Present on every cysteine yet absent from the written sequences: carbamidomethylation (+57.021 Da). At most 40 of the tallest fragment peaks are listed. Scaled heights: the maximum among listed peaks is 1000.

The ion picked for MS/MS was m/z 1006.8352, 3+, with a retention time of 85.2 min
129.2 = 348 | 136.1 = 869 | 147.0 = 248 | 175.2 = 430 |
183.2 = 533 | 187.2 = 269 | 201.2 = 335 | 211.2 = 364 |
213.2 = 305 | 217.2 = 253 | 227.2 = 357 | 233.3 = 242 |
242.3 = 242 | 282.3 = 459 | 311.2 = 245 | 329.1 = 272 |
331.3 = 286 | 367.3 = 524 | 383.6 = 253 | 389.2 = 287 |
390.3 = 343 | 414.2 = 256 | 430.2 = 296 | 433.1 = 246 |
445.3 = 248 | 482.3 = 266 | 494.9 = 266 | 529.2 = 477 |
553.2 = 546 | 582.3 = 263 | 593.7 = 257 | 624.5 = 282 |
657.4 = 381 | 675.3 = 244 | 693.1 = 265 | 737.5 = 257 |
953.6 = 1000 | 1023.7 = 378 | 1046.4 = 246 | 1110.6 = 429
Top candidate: VAAESAKPEYASYM[Oxidation]PIAISGAASLAADYGK [0.90]
PTMs: oxidation on M14; Chemical formula: C134H208N32O45S; Calculated monoisotopic mass: 3017.4692 Da; Error: +4.8 ppm; Share of listed intensity explained: 43%; Cleavages seen: 12 of 29; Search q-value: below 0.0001; Taxon: Salmonella phage
Fragment annotation:
136.1 → imm. Y
553.2 → y5
367.3 → y3
529.2 → b6
1110.6 → y12
657.4 → b7
1023.7 → y11
129.2 → y1-H2O
624.5 → y6
329.1 → b7(2+)
187.2 → y2-NH3
482.3 → y4
737.5 → y7
147.0 → y1
1046.4 → b10
242.3 → b3

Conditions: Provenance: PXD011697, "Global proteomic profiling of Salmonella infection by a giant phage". Organism: Salmonella phage SPN3US. The study asks whether mass spectrometry can characterise the proteome of the giant Salmonella phage SPN3US during liquid infection of Salmonella Typhimurium. Cultures were infected with phage or mock-infected with buffer and sampled at several time points after infection. Whole-cell proteins were separated by SDS-PAGE and each lane was cut into slices for LC-MS/MS. Sample conditions: material: cells; medium: M9CA medium with glucose. The proteins had been digested by trypsin. Spectrometer: Orbitrap Fusion Lumos. Expect fragment mass errors of up to 0.5 m/z.